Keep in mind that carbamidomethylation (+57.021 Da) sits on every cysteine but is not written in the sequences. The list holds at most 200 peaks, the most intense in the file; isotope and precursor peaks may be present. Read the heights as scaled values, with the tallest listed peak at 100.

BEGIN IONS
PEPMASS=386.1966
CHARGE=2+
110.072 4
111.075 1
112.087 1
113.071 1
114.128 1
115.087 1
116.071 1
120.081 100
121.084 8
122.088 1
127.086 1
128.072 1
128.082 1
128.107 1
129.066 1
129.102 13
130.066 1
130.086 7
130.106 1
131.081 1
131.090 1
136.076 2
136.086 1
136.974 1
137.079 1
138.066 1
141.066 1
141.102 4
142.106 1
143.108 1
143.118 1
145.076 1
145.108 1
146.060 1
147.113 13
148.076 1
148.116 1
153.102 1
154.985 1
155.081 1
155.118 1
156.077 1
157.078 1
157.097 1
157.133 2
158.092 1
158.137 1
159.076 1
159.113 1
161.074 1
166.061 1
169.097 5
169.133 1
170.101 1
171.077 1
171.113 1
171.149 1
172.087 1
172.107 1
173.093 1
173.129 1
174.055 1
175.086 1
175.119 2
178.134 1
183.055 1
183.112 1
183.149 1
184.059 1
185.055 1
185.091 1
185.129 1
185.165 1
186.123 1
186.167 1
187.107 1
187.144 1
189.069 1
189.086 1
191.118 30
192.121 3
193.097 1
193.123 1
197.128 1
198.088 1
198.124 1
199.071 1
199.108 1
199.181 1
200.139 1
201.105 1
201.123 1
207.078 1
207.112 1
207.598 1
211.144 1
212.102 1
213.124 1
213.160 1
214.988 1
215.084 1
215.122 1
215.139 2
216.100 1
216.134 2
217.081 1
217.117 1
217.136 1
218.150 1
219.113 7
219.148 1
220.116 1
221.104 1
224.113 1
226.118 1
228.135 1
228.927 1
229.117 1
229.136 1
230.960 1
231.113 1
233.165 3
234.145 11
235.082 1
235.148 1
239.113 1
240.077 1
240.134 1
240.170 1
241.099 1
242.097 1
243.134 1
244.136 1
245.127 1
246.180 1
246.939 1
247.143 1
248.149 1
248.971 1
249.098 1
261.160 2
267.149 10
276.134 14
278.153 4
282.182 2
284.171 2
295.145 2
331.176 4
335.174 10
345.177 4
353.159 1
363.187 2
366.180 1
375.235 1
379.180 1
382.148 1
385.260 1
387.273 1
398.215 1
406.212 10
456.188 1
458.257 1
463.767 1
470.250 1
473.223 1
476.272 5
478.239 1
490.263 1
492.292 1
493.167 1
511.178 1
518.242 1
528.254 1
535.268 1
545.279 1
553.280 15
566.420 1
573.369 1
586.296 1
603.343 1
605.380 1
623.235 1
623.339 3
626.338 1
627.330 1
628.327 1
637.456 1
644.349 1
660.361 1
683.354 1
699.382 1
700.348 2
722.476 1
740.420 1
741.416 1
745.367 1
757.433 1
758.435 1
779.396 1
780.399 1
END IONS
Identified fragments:
ion	m/z
immonium F	120.081
a(2)	191.118
y(5)	553.280
internal FAG	276.134
y(1)-18	129.102
y(1)	147.113
y(4)	406.212
y(3)	335.174
internal FF-28	267.149
immonium F+i	121.084
b(2)	219.113
y(1)-17	130.086
y(2)	278.153
a(2)+i	192.121
internal FF	295.145
y(6)	700.348
internal GM-28	161.074
b(2)+i	220.116
y(1)-18+i	130.106
y(1)+i	148.116
internal AG	129.066
y(1)-17+i	131.090
b(3)	366.180
internal GM	189.069
immonium F+2i	122.088
a(2)+2i	193.123
b(2)-18	201.105
Suggested sequence: AFFAGMK (near certain, 99%)
PTMs: none | Theoretical neutral mass: 770.3785 Da | Precursor mass error: +0.1 ppm | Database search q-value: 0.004 | Precursor neutral mass: 770.379 Da | Residues whose order the peaks leave open: none

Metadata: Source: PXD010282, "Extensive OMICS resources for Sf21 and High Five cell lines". Species in the dataset: Spodoptera frugiperda and Trichoplusia ni. The sample: strain: Sf21; material: cells; extract: tryptic peptides, high pH reversed-phase prefractionated; method: MaxQuant Andromeda peak list, HCD FTMS. The enzyme used for digestion was trypsin. Fragments with a clear isotope pattern were recalculated as singly charged ions.